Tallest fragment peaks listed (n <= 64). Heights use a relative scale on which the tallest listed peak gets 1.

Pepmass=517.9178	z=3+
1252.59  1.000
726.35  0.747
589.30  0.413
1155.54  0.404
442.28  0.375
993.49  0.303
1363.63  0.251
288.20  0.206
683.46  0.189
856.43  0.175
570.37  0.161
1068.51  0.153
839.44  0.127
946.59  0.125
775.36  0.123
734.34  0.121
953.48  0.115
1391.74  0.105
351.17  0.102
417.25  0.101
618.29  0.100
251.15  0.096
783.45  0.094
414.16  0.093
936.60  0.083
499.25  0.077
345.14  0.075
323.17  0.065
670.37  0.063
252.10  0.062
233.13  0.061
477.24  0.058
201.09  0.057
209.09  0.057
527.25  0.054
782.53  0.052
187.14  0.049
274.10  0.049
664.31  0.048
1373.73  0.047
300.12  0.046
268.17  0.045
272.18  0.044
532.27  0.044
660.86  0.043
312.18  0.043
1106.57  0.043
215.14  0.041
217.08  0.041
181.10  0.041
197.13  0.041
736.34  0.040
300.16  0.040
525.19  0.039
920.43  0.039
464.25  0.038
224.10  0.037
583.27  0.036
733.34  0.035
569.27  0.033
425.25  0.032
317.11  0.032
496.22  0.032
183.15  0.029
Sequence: VAEPSDNIHGDELR
Estimated probability: 0.99
Could also be: none found
Formula: C64H102N20O25
Monoisotopic mass: 1550.7325 Da
Intensity explained: 56%
Backbone bonds with an ion: 10 of 13
Protein: mRNA 3'-end-processing protein RNA14 (RNA14, P25298)
Observed mass: 1550.732 Da
Residues the ladder does not order: V1-E3, L13-R14
Marked peaks:
mz,ion
201.09,internal AE
251.15,internal IH
288.20,y2
300.12,internal PSD
300.16,b3
317.11,internal SDN
414.16,internal PSDN
417.25,y3
477.24,y8(2+)
527.25,internal PSDNI
532.27,y4
569.27,y10-H2O(2+)
589.30,y5
618.29,y11-NH3(2+)
664.31,internal PSDNIH
726.35,y6
839.44,y7
953.48,y8
1068.51,y9
1155.54,y10
1252.59,y11
1363.63,y12-H2O

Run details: Sample from Saccharomyces cerevisiae. Conditions of this sample: material: affinity pull-down eluate. Cleaved with trypsin. The instrument used was Orbitrap Fusion Lumos. The peak lists were processed by MaxQuant, which moves fragments of known charge to their 1+ m/z.